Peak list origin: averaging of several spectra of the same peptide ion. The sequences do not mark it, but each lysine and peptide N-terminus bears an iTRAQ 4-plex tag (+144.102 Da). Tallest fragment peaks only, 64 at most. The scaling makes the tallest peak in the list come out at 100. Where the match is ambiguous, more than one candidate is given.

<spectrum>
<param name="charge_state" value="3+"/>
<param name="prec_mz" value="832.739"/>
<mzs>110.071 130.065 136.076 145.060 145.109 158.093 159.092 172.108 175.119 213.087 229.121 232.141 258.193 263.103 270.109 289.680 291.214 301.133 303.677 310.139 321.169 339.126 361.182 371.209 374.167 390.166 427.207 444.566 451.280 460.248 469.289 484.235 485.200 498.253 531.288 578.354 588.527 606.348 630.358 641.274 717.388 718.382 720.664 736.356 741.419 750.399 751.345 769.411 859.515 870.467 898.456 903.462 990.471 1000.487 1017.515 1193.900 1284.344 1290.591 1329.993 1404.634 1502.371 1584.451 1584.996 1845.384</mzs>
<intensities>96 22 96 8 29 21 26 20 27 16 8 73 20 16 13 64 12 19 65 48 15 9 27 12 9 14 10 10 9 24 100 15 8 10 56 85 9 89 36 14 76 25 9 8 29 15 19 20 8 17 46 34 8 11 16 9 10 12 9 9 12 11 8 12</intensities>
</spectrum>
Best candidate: IGPGHYEPPNGSQ[Deamidated]NWSVAVEGR - 80% / IGPGHYEPPN[Deamidated]GSQNWSVAVEGR - 15%
Protein's organism: Arabidopsis thaliana
Fragment ions for the leading candidate: 110.071 is H immonium, 136.076 is Y immonium, 145.060 is GS internal, 145.109 is whole tag, 158.093 is y1-NH3, 159.092 is W immonium, 175.119 is y1, 229.121 is VE internal, 232.141 is y2, 258.193 is b1, 301.133 is HY internal, 303.677 is b5²⁺, 361.182 is y3, 390.166 is YEP internal, 451.280 is b4-H2O, 460.248 is y4, 469.289 is b4, 485.200 is PNGSQ[Deamidated] internal, 498.253 is b8²⁺, 531.288 is y5, 578.354 is a5, 606.348 is b5, 630.358 is y6, 717.388 is y7, 718.382 is y7 M+1, 741.419 is a6, 751.345 is y14²⁺, 769.411 is b6, 870.467 is a7, 898.456 is b7, 903.462 is y8, 1000.487 is y9-NH3, 1017.515 is y9, 1290.591 is y12, 1404.634 is y13

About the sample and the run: This one is from Arabidopsis thaliana. Fragmented using HCD.